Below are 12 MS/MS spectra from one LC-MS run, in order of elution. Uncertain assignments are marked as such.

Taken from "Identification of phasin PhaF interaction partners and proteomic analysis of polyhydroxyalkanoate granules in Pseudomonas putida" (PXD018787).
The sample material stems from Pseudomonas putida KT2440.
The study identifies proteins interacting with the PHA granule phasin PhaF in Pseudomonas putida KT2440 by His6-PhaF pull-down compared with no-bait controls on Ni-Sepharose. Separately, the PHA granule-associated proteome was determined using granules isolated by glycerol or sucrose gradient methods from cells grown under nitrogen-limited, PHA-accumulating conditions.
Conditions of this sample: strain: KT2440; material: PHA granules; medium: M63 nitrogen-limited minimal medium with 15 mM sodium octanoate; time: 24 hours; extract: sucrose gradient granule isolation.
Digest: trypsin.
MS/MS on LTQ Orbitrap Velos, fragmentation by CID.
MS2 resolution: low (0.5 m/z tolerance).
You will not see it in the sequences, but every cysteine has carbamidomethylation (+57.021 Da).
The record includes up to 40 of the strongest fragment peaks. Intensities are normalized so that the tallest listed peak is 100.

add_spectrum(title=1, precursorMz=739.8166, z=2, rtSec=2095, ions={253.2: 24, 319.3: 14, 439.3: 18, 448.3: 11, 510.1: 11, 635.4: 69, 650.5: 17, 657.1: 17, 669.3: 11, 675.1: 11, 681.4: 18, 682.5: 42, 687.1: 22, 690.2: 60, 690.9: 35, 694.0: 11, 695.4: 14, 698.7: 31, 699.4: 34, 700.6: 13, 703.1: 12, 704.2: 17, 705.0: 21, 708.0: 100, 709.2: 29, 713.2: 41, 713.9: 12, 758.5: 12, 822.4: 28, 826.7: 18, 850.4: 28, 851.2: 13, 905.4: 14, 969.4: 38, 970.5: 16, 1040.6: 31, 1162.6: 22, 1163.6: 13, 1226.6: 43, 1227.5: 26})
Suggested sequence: DHGEAFNM(ox)LESGR (very high)
Assigned peaks:
- 319.3: y3
- 448.3: y4
- 822.4: y7
- 969.4: y8
- 1040.6: y9
- 1226.6: y11
- 682.5: y12++
- 253.2: b2
- 439.3: b4
- 510.1: b5
- 657.1: b6
- 970.5: y8 M+1
- 1227.5: y11 M+1

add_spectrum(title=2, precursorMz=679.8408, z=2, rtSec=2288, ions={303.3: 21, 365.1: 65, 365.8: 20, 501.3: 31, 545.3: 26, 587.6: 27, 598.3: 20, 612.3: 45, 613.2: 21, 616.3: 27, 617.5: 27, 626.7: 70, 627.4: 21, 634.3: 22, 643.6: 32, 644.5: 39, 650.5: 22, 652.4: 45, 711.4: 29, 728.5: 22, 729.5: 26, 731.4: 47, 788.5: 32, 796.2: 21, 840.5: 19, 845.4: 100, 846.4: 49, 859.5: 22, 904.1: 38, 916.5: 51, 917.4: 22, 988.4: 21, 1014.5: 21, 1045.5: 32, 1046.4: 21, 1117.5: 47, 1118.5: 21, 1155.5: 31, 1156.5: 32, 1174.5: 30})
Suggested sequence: SAFHATQALEQR (moderate)
Assigned peaks:
- 303.3: y2
- 545.3: y4
- 616.3: y5
- 845.4: y7
- 916.5: y8
- 598.3: y5-H2O
- 627.4: y11-H2O++
- 846.4: y7 M+1
- 917.4: y8 M+1

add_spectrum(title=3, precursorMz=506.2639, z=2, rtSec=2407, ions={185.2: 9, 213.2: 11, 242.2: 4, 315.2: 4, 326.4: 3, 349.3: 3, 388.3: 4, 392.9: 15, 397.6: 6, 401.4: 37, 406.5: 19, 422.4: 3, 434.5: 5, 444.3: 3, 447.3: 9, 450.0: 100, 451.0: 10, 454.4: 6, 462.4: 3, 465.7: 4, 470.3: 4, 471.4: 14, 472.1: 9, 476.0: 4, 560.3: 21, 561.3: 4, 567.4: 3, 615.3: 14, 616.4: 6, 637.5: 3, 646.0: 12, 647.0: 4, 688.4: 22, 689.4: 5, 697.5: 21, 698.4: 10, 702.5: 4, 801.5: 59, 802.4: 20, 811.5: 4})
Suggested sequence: LPWGNPAEK (moderate)
Assigned peaks:
- 444.3: y4
- 615.3: y6
- 801.5: y7
- 401.4: y7++
- 450.0: y8++
- 454.4: b4
- 637.5: a6
- 616.4: y6 M+1
- 802.4: y7 M+1

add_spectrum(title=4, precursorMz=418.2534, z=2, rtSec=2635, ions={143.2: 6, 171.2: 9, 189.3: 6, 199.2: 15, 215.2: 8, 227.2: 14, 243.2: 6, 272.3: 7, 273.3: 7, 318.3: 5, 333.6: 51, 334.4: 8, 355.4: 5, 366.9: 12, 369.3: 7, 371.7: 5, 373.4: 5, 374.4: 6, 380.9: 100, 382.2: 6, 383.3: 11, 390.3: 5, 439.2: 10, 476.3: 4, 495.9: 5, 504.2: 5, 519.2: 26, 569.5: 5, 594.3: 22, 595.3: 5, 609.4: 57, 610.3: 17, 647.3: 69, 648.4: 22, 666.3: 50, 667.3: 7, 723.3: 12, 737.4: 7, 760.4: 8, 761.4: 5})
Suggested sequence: no confident match

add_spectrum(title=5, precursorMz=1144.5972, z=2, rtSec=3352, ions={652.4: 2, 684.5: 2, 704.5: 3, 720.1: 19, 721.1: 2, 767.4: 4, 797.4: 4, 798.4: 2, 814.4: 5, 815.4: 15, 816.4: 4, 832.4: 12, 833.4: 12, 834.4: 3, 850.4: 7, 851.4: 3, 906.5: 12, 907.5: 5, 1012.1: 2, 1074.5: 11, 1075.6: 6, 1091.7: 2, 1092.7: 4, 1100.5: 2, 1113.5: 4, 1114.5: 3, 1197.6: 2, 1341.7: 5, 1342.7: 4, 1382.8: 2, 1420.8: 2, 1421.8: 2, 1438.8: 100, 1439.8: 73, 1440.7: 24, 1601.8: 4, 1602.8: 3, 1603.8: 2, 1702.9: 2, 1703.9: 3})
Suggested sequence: TELGNATYPPLGPAPGTYVLTR (high)
Assigned peaks:
- 906.5: y8
- 1074.5: y10
- 1341.7: y13
- 1438.8: y14
- 720.1: y14++
- 1601.8: y15
- 1702.9: y16
- 850.4: b8
- 1382.8: b14
- 1420.8: y14-H2O
- 832.4: b8-H2O
- 1197.6: b12-NH3
- 851.4: b8 M+1
- 907.5: y8 M+1
- 1075.6: y10 M+1
- 1342.7: y13 M+1
- 1439.8: y14 M+1
- 1602.8: y15 M+1
- 1703.9: y16 M+1

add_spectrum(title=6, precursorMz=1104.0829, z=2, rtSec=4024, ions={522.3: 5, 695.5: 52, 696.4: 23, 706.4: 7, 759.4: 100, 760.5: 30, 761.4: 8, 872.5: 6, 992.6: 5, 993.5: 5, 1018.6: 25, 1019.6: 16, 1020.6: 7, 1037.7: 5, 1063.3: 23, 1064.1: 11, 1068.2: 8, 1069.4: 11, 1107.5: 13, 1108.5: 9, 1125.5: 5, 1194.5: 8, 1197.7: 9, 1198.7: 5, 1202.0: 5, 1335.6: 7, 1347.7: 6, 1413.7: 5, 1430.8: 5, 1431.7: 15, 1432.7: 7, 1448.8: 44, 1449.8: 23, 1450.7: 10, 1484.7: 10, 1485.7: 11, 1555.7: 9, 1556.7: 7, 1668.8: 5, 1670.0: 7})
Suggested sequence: QPTLVLAGDDDPLIPLINM(ox)R (high)
Assigned peaks:
- 759.4: y6
- 872.5: y7
- 1197.7: y10
- 1484.7: y13
- 1555.7: y14
- 1668.8: y15
- 1125.5: b11
- 1335.6: b13
- 1448.8: b14
- 522.3: b5-NH3
- 706.4: b7-NH3
- 992.6: b10-H2O
- 993.5: b10-NH3
- 1107.5: b11-H2O
- 1430.8: b14-H2O
- 1431.7: b14-NH3
- 695.5: a7
- 760.5: y6 M+1
- 1198.7: y10 M+1
- 1432.7: b14-NH3 M+1
- 1449.8: b14 M+1
- 1485.7: y13 M+1
- 1556.7: y14 M+1
- 1670.0: y15 M+1

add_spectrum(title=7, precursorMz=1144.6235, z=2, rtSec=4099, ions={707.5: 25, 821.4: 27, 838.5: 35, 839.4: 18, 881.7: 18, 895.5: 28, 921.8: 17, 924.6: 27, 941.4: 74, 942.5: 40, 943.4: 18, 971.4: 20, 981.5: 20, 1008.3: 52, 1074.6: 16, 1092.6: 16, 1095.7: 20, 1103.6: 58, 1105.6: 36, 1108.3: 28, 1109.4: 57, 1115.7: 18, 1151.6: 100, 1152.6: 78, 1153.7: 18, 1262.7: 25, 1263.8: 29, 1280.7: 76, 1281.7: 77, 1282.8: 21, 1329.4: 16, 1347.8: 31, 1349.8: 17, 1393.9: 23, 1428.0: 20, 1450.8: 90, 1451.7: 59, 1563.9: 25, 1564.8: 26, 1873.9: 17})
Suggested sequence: DPVNISVIGIEPLPGQELELR (high)
Assigned peaks:
- 941.4: y8
- 1151.6: y10
- 1280.7: y11
- 1393.9: y12
- 1450.8: y13
- 1563.9: y14
- 838.5: b8
- 895.5: b9
- 1347.8: b13
- 1262.7: y11-H2O
- 707.5: b7-H2O
- 821.4: b8-NH3
- 839.4: b8 M+1
- 942.5: y8 M+1
- 1152.6: y10 M+1
- 1451.7: y13 M+1
- 1564.8: y14 M+1

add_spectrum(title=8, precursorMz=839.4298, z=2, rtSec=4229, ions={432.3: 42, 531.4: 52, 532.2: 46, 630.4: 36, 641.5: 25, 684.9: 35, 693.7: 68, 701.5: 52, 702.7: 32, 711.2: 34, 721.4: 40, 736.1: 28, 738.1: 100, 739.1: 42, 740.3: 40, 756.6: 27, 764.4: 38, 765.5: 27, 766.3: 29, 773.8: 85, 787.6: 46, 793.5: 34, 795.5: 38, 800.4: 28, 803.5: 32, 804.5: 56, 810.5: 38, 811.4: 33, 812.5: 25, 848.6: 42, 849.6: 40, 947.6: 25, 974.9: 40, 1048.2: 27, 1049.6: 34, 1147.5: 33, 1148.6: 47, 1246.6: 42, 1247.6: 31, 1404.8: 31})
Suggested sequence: (pyro)-QQFETNVFAVVGVTR (high)
Assigned peaks:
- 432.3: y4
- 531.4: y5
- 630.4: y6
- 701.5: y7
- 848.6: y8
- 947.6: y9
- 1147.5: b10
- 1246.6: b11
- 1247.6: b11 M+1

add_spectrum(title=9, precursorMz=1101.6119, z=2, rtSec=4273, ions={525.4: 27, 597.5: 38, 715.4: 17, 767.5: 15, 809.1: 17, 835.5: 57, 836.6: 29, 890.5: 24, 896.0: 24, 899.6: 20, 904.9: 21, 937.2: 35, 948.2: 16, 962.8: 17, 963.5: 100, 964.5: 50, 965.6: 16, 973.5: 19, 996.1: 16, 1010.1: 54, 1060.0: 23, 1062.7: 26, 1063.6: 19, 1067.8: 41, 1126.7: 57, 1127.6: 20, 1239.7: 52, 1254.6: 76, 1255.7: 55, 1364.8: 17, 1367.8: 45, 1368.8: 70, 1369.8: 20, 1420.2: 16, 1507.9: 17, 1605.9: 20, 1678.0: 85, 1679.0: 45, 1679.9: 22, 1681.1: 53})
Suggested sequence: IAVQLPNVLQYPVAVFGAM(ox)R (high)
Assigned peaks:
- 597.5: y5
- 767.5: y7
- 963.5: y9
- 1126.7: y10
- 1254.6: y11
- 1367.8: y12
- 1678.0: y15
- 896.0: y16++
- 525.4: b5
- 835.5: b8
- 1239.7: b11
- 1605.9: b15
- 836.6: b8 M+1
- 964.5: y9 M+1
- 1127.6: y10 M+1
- 1255.7: y11 M+1
- 1679.0: y15 M+1

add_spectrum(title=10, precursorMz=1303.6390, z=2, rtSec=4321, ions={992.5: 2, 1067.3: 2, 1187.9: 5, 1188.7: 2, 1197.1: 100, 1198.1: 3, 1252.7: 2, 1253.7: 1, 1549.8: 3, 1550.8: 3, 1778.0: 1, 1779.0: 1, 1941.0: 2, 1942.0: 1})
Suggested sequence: DVPPGTVYGGNPAEFICTTEQLIK (high)
Assigned peaks:
- 992.5: y8
- 1252.7: y10
- 1549.8: y13
- 1941.0: y17
- 1197.1: y22++
- 1253.7: y10 M+1
- 1550.8: y13 M+1
- 1942.0: y17 M+1

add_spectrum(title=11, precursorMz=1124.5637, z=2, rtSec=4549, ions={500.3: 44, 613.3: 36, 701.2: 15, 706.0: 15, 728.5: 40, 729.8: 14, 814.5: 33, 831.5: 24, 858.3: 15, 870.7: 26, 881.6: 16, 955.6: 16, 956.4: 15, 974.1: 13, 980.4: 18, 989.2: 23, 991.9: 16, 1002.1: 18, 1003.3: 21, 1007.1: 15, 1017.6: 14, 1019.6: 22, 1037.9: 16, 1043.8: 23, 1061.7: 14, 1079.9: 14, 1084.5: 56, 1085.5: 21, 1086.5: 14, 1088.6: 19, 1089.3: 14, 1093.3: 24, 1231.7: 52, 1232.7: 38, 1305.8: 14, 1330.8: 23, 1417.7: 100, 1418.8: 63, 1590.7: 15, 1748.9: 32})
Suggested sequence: ENYPDLVSVFEQVDLPIDR (high)
Assigned peaks:
- 500.3: y4
- 613.3: y5
- 728.5: y6
- 955.6: y8
- 1084.5: y9
- 1231.7: y10
- 1330.8: y11
- 1417.7: y12
- 1003.3: y17++
- 831.5: b7
- 1017.6: b9
- 1748.9: b15
- 814.5: b7-NH3
- 1085.5: y9 M+1
- 1232.7: y10 M+1
- 1418.8: y12 M+1

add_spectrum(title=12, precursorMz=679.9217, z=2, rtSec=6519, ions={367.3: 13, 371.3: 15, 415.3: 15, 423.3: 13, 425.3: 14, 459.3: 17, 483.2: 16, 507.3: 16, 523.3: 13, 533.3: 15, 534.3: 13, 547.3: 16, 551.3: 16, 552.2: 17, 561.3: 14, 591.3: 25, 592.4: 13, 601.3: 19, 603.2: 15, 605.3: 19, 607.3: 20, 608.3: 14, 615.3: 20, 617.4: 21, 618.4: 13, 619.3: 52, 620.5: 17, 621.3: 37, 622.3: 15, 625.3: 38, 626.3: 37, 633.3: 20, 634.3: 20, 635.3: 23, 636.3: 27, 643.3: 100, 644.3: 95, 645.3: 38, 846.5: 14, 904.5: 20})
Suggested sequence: no confident match